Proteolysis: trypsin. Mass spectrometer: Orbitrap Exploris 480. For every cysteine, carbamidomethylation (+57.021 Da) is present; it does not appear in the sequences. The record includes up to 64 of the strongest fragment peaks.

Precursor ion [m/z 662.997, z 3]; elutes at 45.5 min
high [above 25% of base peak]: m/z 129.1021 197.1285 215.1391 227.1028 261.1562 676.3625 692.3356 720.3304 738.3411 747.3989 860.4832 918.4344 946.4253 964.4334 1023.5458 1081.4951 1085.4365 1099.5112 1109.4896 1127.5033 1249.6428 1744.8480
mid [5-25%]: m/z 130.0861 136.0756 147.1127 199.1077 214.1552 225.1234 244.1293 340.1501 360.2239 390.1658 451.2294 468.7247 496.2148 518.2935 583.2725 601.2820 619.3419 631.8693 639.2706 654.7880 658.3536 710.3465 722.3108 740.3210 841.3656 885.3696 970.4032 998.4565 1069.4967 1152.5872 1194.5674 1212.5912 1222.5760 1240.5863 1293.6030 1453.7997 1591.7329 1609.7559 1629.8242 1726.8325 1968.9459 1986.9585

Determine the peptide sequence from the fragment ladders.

The neutral mass is 1985.969 Da for the 3+ precursor at m/z 662.997.

From a start of water plus a proton (19.018), the y ions read from the C-terminal end:
y1 147.1127: +128.0949 = K
y2 261.1562: +114.0435 = N
y3 360.2239: +99.0677 = V
y5 518.2935: +158.0696 = a gap, perhaps A + S, or G + T
y6 619.3419: +101.0484 = T
y7 676.3625: +57.0206 = G
y8 747.3989: +71.0364 = A
y9 860.4832: +113.0843 = L/I
y10 1023.5458: +163.0626 = Y
y11 1152.5872: +129.0414 = E
y12 1249.6428: +97.0556 = P
y 1629.8242: +380.1814 = an unread stretch
y 1744.8480: +115.0238 = D
Last y ion to MH+: 242.13 = a gap, perhaps E + L/I, or K + N

b-ion ladder, read starting at the N-terminus, from a single proton (1.007):
b 601.2820: +600.2747 = an unread stretch
b 738.3411: +137.0591 = H
b 964.4334: +226.0923 = a gap, perhaps E + P
b 1127.5033: +163.0699 = Y
b 1240.5863: +113.0830 = L/I
b 1726.8325: +486.2462 = an unread stretch
From the last b ion up to MH+ less water: 242.13 = a gap, perhaps E + L/I, or K + N

From b 601.2820, y 1629.8242 and the neutral mass: 243.12 = a gap, perhaps D + K, or R + S

Sequence with mass gaps: [242.13]D[243.12]HPEYLAGT[158.0696]VNK. Each L may be isoleucine.

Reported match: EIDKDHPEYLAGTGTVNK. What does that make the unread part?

242.13: EI, 242.127 by calculation
243.12: KD, 243.122 by calculation
158.0696: GT, 158.069 by calculation
Calculated mass 1985.969 Da; observed 1985.969 Da.

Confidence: 99%
Fragment annotation:
y1-H2O 129.1021
y1-NH3 130.0861
imm(Y) 136.0756
y1 147.1127
internal PE-CO 199.1077
a2 215.1391
b2-H2O 225.1234
internal PE 227.1028
y2-NH3 244.1293
y2 261.1562
b3-H2O 340.1501
y3 360.2239
internal PEY 390.1658
internal DKDH 496.2148
y5 518.2935
b5-H2O 583.2725
b5 601.2820
y6 619.3419
y7-H2O 658.3536
y7 676.3625
a6 710.3465
b6-H2O 720.3304
b6 738.3411
y8 747.3989
y9 860.4832
b8-H2O 946.4253
b8 964.4334
y10 1023.5458
a9 1099.5112
b9-H2O 1109.4896
b9 1127.5033
y11 1152.5872
a10 1212.5912
b10-H2O 1222.5760
b10 1240.5863
y12 1249.6428
b11-H2O 1293.6030
b15-H2O 1609.7559
y15 1629.8242
b16 1726.8325
y16 1744.8480
Probable co-eluting peptide: QIDETTSDFDR/2 at m/z 663.79, with y5 639.2706, y6 740.3210, y7 841.3656, y9 1085.4365